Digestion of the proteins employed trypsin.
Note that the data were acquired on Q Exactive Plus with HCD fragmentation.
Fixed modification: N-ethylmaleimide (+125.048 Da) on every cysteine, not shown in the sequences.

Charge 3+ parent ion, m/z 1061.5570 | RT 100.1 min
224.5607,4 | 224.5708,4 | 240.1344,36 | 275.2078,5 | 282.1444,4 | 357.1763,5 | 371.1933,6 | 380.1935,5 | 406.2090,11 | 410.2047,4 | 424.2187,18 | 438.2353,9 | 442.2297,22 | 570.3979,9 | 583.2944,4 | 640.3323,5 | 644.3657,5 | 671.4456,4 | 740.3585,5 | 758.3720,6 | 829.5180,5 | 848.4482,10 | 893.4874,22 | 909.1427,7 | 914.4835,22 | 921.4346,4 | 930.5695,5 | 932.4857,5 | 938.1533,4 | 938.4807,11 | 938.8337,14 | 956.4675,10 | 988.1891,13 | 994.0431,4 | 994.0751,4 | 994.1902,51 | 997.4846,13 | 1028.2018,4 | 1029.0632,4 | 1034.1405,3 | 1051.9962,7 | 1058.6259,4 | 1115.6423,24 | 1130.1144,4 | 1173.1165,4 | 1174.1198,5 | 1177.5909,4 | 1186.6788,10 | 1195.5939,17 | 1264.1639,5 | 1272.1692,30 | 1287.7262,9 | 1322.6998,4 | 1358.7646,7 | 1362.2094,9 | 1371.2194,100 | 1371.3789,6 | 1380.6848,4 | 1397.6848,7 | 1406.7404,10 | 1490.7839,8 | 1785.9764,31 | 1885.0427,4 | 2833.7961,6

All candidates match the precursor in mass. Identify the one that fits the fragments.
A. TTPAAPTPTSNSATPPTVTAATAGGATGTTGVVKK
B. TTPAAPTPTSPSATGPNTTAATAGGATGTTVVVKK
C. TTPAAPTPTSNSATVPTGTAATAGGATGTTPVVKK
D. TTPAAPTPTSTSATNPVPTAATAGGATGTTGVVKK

Candidate C.

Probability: 99%
Peak annotations: y30^2+ at 1371.2194 | y33^3+ at 994.1902 | internal PAA at 240.1344 | y20 at 1785.9764 | y28^2+ at 1272.1692 | y12 at 1115.6423 | y20^2+ at 893.4874 | b5 at 442.2297 | b5-H2O at 424.2187 | y13 at 1186.6788 | y31^2+ at 1406.7404 | internal PAAPT at 438.2353 | y5 at 570.3979 | y14 at 1287.7262 | y30-H2O^2+ at 1362.2094 | y33^2+ at 1490.7839 | y15 at 1358.7646 | b15 at 1397.6848 | b4 at 371.1933 | y14^2+ at 644.3657 | internal PTGT at 357.1763 | y9 at 930.5695 | b7 at 640.3323 | y2 at 275.2078 | y8 at 829.5180 | y29^2+ at 1322.6998 | y21 at 1885.0427 | y6 at 671.4456 | b3-H2O at 282.1444 | y26^2+ at 1173.1165 | y23^2+ at 1029.0632 | y11 at 1058.6259